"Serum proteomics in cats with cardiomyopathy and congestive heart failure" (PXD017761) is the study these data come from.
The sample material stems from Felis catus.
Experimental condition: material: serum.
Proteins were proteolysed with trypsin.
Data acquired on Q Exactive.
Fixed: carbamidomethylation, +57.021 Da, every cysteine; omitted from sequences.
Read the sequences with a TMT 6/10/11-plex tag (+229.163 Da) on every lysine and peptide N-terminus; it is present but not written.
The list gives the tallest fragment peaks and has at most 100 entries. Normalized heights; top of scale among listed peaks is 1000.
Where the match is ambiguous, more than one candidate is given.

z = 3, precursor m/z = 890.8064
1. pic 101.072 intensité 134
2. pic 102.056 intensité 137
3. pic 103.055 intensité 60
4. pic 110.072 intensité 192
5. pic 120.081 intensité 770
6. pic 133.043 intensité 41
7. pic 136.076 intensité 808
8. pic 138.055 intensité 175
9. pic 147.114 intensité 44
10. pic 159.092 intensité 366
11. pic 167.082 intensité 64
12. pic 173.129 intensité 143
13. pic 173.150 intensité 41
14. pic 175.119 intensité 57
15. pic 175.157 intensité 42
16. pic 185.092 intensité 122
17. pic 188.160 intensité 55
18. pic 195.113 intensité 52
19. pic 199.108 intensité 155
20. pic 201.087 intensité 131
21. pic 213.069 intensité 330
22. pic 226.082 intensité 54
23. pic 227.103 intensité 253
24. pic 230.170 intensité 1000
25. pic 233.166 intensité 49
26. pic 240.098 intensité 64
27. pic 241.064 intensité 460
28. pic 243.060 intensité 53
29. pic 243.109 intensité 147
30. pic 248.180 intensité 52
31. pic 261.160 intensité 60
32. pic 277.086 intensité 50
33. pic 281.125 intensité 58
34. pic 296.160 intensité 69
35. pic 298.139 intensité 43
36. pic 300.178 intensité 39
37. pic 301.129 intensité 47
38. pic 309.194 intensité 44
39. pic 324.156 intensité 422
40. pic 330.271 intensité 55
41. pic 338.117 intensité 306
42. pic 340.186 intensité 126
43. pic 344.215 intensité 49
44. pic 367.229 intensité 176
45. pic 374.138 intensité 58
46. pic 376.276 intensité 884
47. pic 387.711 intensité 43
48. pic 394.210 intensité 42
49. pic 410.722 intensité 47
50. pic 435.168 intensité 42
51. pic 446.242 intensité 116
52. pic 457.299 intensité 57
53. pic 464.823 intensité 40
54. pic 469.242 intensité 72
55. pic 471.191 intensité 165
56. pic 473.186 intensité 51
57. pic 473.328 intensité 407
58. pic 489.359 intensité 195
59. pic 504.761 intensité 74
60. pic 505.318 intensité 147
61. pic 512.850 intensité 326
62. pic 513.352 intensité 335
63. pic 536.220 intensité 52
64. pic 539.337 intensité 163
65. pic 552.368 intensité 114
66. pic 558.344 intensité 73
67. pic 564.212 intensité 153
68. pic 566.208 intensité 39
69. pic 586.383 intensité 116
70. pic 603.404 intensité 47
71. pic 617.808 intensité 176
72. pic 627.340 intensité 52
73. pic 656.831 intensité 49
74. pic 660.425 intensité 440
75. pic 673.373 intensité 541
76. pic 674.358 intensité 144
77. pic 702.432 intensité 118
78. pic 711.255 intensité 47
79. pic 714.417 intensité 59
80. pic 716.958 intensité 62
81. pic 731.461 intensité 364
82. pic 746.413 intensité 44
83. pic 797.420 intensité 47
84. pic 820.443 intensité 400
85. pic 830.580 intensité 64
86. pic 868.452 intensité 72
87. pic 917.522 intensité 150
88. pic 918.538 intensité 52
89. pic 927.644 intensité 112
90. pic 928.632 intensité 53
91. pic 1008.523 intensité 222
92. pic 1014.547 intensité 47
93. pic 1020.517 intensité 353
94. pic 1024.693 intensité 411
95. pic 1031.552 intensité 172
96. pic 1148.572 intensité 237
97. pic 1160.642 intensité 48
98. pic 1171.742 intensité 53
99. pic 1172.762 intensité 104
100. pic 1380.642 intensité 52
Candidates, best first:
1. NLTDFAEQYSLQNWAGNLK (prob. 0.99)
Modifications: only the fixed ones; Formula: C115[13C]8H186N28[15N]2O36; Precursor mass error: +4.4 ppm; Intensity explained: 44%; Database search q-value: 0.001; Source protein: Vitellogenin domain-containing protein (APOB, A0ABI7X5H2); Protein's organism: Felis catus; Stretches of unproven order: A6-E7, Y9-W14
Identified fragments: 101.072 immonium Q | 102.056 immonium E | 120.081 immonium F | 136.076 immonium Y | 159.092 immonium W | 230.170 tag ion | 243.109 int(AGN) | 344.215 b1+ | 376.276 y1+ | 457.299 b2+ | 489.359 y2+ | 558.344 b3+ | 586.383 y3-NH3+ | 603.404 y3+ | 660.425 y4+ | 673.373 b4+ | 731.461 y5+ | 820.443 b5+ | 1014.547 y7-NH3+ | 1020.517 b7+ | 1148.572 b8+